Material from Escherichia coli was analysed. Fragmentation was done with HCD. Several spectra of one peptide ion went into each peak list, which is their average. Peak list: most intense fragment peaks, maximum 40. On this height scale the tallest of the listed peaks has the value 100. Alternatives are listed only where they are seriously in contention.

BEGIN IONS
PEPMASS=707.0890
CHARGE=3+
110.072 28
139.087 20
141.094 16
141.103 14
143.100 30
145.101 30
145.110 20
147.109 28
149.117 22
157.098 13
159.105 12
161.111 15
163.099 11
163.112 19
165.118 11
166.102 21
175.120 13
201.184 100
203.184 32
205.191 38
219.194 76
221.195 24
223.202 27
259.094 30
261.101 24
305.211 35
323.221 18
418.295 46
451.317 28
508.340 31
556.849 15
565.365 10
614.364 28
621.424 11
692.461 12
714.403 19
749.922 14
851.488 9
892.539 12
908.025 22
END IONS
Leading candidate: [+304.2054]-IFK[+304.2054]DDAEALGK[+304.2054]
Estimated confidence: 99%
Other candidates: none
Explained intensity: 27% | Bond coverage: 8 of 10
Annotated peaks:
mz,ion
451.317,y1
508.340,y2
621.424,y3
692.461,y4
892.539,y6
851.488,y10++
418.295,b1
565.365,b2
556.849,b4++
614.364,b5++
714.403,b7++
749.922,b8++
305.211,whole tag